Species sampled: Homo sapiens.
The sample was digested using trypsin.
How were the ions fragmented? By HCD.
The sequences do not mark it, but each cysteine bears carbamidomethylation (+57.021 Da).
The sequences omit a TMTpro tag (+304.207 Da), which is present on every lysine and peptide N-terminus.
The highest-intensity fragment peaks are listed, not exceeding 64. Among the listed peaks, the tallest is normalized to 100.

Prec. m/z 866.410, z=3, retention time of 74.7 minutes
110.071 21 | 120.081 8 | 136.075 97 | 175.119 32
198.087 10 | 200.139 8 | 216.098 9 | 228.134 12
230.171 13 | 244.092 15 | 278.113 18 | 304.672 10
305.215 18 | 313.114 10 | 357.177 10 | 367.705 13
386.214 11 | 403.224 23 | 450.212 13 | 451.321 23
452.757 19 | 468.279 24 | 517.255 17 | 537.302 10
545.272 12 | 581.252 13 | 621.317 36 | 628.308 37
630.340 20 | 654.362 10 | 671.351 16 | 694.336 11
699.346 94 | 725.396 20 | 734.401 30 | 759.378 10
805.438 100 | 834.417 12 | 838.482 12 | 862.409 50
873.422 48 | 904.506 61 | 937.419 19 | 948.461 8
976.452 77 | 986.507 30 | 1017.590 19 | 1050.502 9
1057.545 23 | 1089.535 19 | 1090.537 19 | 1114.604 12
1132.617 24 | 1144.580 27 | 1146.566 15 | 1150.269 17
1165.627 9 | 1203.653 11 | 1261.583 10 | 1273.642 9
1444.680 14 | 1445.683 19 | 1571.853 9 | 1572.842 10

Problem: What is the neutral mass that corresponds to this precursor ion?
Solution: 2596.208 Da, i.e. (m/z − 1.00728) × 3.

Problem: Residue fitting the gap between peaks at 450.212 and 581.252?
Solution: The match is methionine (M): gap 131.040, residue mass 131.040.

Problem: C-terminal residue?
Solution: Arginine, i.e. R.

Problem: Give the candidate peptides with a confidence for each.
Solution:
* YCAYNIGDQSAINELMQM[+15.9949]R, 0.95

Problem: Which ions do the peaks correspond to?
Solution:
136.075,imm Y
175.119,y1
305.215,cleaved tag
357.177,int(INE)
386.214,y3-CH4SO
450.212,y3
468.279,b1
517.255,y4-CH4SO
581.252,y4
628.308,b2
630.340,y5-CH4SO
671.351,a3
694.336,y5
699.346,b3
759.378,y6-CH4SO
834.417,a4
862.409,b4
873.422,y7-CH4SO
937.419,y7
948.461,a5
976.452,b5
986.507,y8-CH4SO
1050.502,y8
1057.545,y9-CH4SO
1089.535,b6
1090.537,b6 isotope
1144.580,y10-CH4SO
1146.566,b7
1261.583,b8
1444.680,y13-CH4SO
1445.683,y13-CH4SO isotope

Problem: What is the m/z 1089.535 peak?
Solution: m/z 1089.535 is b6: the first 6 residues (YCAYNI), charge 1+.

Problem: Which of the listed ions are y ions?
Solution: y1, y3, y4, y5, y7 and y8.

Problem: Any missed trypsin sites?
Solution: Missed sites: 0.

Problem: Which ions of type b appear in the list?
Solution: b1, b2, b3, b4, b5, b6, b7 and b8.